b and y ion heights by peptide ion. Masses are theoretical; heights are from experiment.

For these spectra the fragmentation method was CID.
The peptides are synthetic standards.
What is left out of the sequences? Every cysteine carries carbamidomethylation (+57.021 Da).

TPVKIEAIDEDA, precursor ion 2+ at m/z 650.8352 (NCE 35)
Peak: 199.1077, Intensity: 2 "b2"; Peak: 205.0819, Intensity: 7 "y2"; Peak: 298.1761, Intensity: 5 "b3"; Peak: 334.1245, Intensity: 3 "y3";
Peak: 334.7025, Intensity: 1 "b6^2"; Peak: 426.2711, Intensity: 5 "b4"; Peak: 449.1514, Intensity: 25 "y4"; Peak: 484.2766, Intensity: 11 "b9^2";
Peak: 502.2508, Intensity: 2 "y9^2"; Peak: 539.3552, Intensity: 7 "b5"; Peak: 548.7979, Intensity: 13 "b10^2"; Peak: 551.7850, Intensity: 3 "y10^2";
Peak: 562.2355, Intensity: 10 "y5"; Peak: 600.3113, Intensity: 11 "y11^2"; Peak: 606.3113, Intensity: 100 "b11^2"; Peak: 633.2726, Intensity: 27 "y6";
Peak: 668.3978, Intensity: 21 "b6"; Peak: 739.4349, Intensity: 16 "b7"; Peak: 762.3152, Intensity: 5 "y7"; Peak: 852.5189, Intensity: 90 "b8";
Peak: 875.3993, Intensity: 4 "y8"; Peak: 967.5459, Intensity: 19 "b9"; Peak: 1003.4942, Intensity: 6 "y9"; Peak: 1096.5885, Intensity: 16 "b10";
Peak: 1102.5626, Intensity: 4 "y10"

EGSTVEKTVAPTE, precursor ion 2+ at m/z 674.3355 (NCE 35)
Peak: 249.1081, Intensity: 5 "y2"; Peak: 346.1609, Intensity: 58 "y3"; Peak: 375.1510, Intensity: 2 "b4"; Peak: 417.1980, Intensity: 27 "y4";
Peak: 474.2195, Intensity: 4 "b5"; Peak: 501.7588, Intensity: 1 "b10^2"; Peak: 516.2664, Intensity: 3 "y5"; Peak: 550.2852, Intensity: 30 "b11^2";
Peak: 600.8090, Intensity: 19 "b12^2"; Peak: 603.2620, Intensity: 5 "b6"; Peak: 609.8143, Intensity: 5 "y12^2"; Peak: 617.3141, Intensity: 6 "y6";
Peak: 731.3570, Intensity: 3 "b7"; Peak: 745.4091, Intensity: 9 "y7"; Peak: 832.4047, Intensity: 4 "b8"; Peak: 874.4517, Intensity: 28 "y8";
Peak: 931.4731, Intensity: 34 "b9"; Peak: 973.5201, Intensity: 6 "y9"; Peak: 1002.5102, Intensity: 100 "b10"; Peak: 1074.5677, Intensity: 2 "y10";
Peak: 1200.6107, Intensity: 2 "b12"

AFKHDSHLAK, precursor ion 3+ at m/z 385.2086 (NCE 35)
Peak: 147.1128, Intensity: 12 "y1"; Peak: 166.1206, Intensity: 4 "y3^2"; Peak: 218.1499, Intensity: 7 "y2"; Peak: 219.1128, Intensity: 14 "b2";
Peak: 234.6501, Intensity: 14 "y4^2"; Peak: 242.6370, Intensity: 2 "b4^2"; Peak: 278.1661, Intensity: 89 "y5^2"; Peak: 300.1505, Intensity: 11 "b5^2";
Peak: 331.2340, Intensity: 25 "y3"; Peak: 335.6796, Intensity: 18 "y6^2"; Peak: 343.6665, Intensity: 11 "b6^2"; Peak: 347.2078, Intensity: 9 "b3";
Peak: 404.2090, Intensity: 65 "y7^2"; Peak: 412.1959, Intensity: 16 "b7^2"; Peak: 468.2929, Intensity: 100 "y4"; Peak: 484.2667, Intensity: 4 "b4";
Peak: 504.2565, Intensity: 65 "b9^2"; Peak: 541.7907, Intensity: 39 "y9^2"; Peak: 555.3250, Intensity: 9 "y5"; Peak: 599.2936, Intensity: 37 "b5";
Peak: 670.3519, Intensity: 5 "y6"; Peak: 807.4108, Intensity: 11 "y7"

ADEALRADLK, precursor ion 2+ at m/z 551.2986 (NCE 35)
Peak: 260.1969, Intensity: 37 "y2"; Peak: 393.7452, Intensity: 2 "y7^2"; Peak: 446.2609, Intensity: 2 "y4"; Peak: 458.2665, Intensity: 29 "y8^2";
Peak: 515.7800, Intensity: 2 "y9^2"; Peak: 602.3621, Intensity: 2 "y5"; Peak: 656.3362, Intensity: 12 "b6"; Peak: 715.4461, Intensity: 3 "y6";
Peak: 727.3734, Intensity: 2 "b7"; Peak: 786.4832, Intensity: 3 "y7"; Peak: 842.4003, Intensity: 100 "b8"; Peak: 915.5258, Intensity: 1 "y8";
Peak: 955.4843, Intensity: 11 "b9"

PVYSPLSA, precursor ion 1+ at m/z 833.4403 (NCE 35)
Peak: 290.1711, Intensity: 1 "y3"; Peak: 360.1918, Intensity: 12 "b3"; Peak: 387.2238, Intensity: 88 "y4"; Peak: 447.2238, Intensity: 59 "b4";
Peak: 474.2558, Intensity: 43 "y5"; Peak: 544.2766, Intensity: 13 "b5"; Peak: 637.3192, Intensity: 24 "y6"; Peak: 657.3607, Intensity: 72 "b6";
Peak: 736.3876, Intensity: 1 "y7"; Peak: 744.3926, Intensity: 100 "b7"

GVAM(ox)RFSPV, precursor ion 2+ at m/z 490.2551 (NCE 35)
Peak: 157.0972, Intensity: 3 "b2"; Peak: 215.1390, Intensity: 69 "y2"; Peak: 228.1343, Intensity: 2 "b3"; Peak: 302.1711, Intensity: 12 "y3";
Peak: 303.1739, Intensity: 1 "y5^2"; Peak: 375.1697, Intensity: 3 "b4"; Peak: 383.1892, Intensity: 3 "b7^2"; Peak: 412.2102, Intensity: 30 "y7^2";
Peak: 431.7156, Intensity: 24 "b8^2"; Peak: 449.2395, Intensity: 3 "y4"; Peak: 531.2708, Intensity: 4 "b5"; Peak: 605.3406, Intensity: 3 "y5";
Peak: 678.3392, Intensity: 17 "b6"; Peak: 752.3760, Intensity: 4 "y6"; Peak: 765.3712, Intensity: 100 "b7"; Peak: 823.4131, Intensity: 12 "y7"

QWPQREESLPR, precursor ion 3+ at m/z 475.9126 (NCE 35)
Peak: 175.1190, Intensity: 11 "y1"; Peak: 272.1717, Intensity: 6 "y2"; Peak: 315.1452, Intensity: 17 "b2"; Peak: 365.6901, Intensity: 17 "y6^2";
Peak: 443.7407, Intensity: 50 "y7^2"; Peak: 472.2878, Intensity: 11 "y4"; Peak: 507.7700, Intensity: 11 "y8^2"; Peak: 556.2964, Intensity: 100 "y9^2"

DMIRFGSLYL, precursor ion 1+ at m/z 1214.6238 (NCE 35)
Peak: 516.2599, Intensity: 3 "b4"; Peak: 807.3818, Intensity: 1 "b7"; Peak: 855.4723, Intensity: 1 "y7"; Peak: 920.4658, Intensity: 3 "b8";
Peak: 968.5564, Intensity: 6 "y8"; Peak: 1083.5292, Intensity: 10 "b9"; Peak: 1099.5969, Intensity: 100 "y9"

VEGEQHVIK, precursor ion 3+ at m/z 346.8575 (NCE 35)
Peak: 147.1128, Intensity: 2 "y1"; Peak: 229.1183, Intensity: 17 "b2"; Peak: 260.1969, Intensity: 1 "y2"; Peak: 312.6950, Intensity: 3 "y5^2";
Peak: 340.6536, Intensity: 14 "b6^2"; Peak: 359.2653, Intensity: 1 "y3"; Peak: 405.7271, Intensity: 100 "y7^2"; Peak: 415.1823, Intensity: 1 "b4";
Peak: 470.2484, Intensity: 28 "y8^2"; Peak: 624.3828, Intensity: 1 "y5"

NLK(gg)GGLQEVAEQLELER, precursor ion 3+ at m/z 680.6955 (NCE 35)
Peak: 228.1343, Intensity: 6 "b2"; Peak: 304.1616, Intensity: 27 "y2"; Peak: 330.1898, Intensity: 1 "y5^2"; Peak: 394.2191, Intensity: 5 "y6^2";
Peak: 413.2325, Intensity: 4 "b7^2"; Peak: 417.2456, Intensity: 63 "y3"; Peak: 458.7404, Intensity: 6 "y7^2"; Peak: 470.2722, Intensity: 34 "b3";
Peak: 477.7538, Intensity: 8 "b8^2"; Peak: 494.2589, Intensity: 9 "y8^2"; Peak: 527.2936, Intensity: 44 "b4"; Peak: 543.7931, Intensity: 9 "y9^2";
Peak: 546.2882, Intensity: 100 "y4"; Peak: 562.8066, Intensity: 41 "b10^2"; Peak: 584.3151, Intensity: 11 "b5"; Peak: 608.3144, Intensity: 4 "y10^2";
Peak: 627.3279, Intensity: 40 "b11^2"; Peak: 659.3723, Intensity: 57 "y5"; Peak: 672.3437, Intensity: 4 "y11^2"; Peak: 691.3572, Intensity: 21 "b12^2";
Peak: 697.3992, Intensity: 10 "b6"; Peak: 728.8857, Intensity: 4 "y12^2"; Peak: 747.8992, Intensity: 48 "b13^2"; Peak: 757.3965, Intensity: 2 "y13^2";
Peak: 785.9072, Intensity: 26 "y14^2"; Peak: 787.4308, Intensity: 43 "y6"; Peak: 812.4205, Intensity: 87 "b14^2"; Peak: 825.4577, Intensity: 10 "b7";
Peak: 868.9625, Intensity: 16 "b15^2"; Peak: 906.9761, Intensity: 72 "y15^2"; Peak: 916.4734, Intensity: 47 "y7"; Peak: 933.4838, Intensity: 20 "b16^2";
Peak: 954.5003, Intensity: 15 "b8"; Peak: 987.5106, Intensity: 47 "y8"; Peak: 1053.5687, Intensity: 16 "b9"; Peak: 1086.5790, Intensity: 4 "y9";
Peak: 1124.6058, Intensity: 11 "b10"; Peak: 1215.6216, Intensity: 2 "y10"; Peak: 1253.6484, Intensity: 4 "b11"; Peak: 1381.7070, Intensity: 1 "b12"